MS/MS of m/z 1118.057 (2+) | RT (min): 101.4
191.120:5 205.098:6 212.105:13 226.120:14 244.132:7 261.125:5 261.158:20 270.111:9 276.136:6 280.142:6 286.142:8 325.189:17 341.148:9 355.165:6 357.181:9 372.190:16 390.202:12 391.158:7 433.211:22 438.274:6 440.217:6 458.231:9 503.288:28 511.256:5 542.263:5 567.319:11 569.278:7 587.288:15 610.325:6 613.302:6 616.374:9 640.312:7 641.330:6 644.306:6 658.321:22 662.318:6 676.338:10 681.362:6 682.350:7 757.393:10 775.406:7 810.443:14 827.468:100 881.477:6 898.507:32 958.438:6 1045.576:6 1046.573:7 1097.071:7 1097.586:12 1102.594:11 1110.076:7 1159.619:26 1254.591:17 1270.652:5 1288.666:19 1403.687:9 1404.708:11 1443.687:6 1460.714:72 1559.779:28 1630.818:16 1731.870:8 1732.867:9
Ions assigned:
mz,ion
205.098,b2
212.105,int(PN)
244.132,y2-NH3
261.158,y2
276.136,int(GFA)
286.142,int(GLD)
325.189,int(PNI)
357.181,int(LEN)
372.190,y3-H2O
390.202,y3
433.211,b4
438.274,int(PNIL)
503.288,y4
567.319,int(PNILE)
587.288,b6-H2O
616.374,y5
658.321,b7-H2O
676.338,b7
681.362,int(PNILEN)
757.393,b8-H2O
775.406,b8
810.443,y7-NH3
827.468,y7
881.477,y8-NH3
898.507,y8
1045.576,y9
1046.573,y9 iso1
1102.594,y10
1159.619,y11
1270.652,y12-H2O
1288.666,y12
1403.687,y13
1443.687,y14-NH3
1460.714,y14
1559.779,y15
1630.818,y16
1731.870,y17
1732.867,y17 iso1
Potential peptides: {"FGLDATAVGDEGGFAPNILENK": "99%"}
Share of listed intensity explained: 76%; Backbone bonds with an ion: 17 of 21; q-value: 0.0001; From protein: Enolase (A0A4D5RG18); Position in protein: 200-221; Protein's organism: Ixodes scapularis; Order not shown by the fragments: F1-G2, L3-D4, P16-N17, N21-K22

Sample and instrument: Organisms in this study: Ixodes scapularis and Oryctolagus cuniculus. Laser-captured cement from skin cryosections extracted in urea buffer, reduced (TCEP), alkylated (iodoacetamide), trypsin-digested in solution; nanoflow reversed-phase C18 LC-MS/MS on Easy NanoLC II with Q Exactive, searched against tick and rabbit proteins. Experimental condition: extract: urea protein extract, trypsin digest. Enzyme: trypsin. Tandem mass spectra were obtained on Q Exactive HF.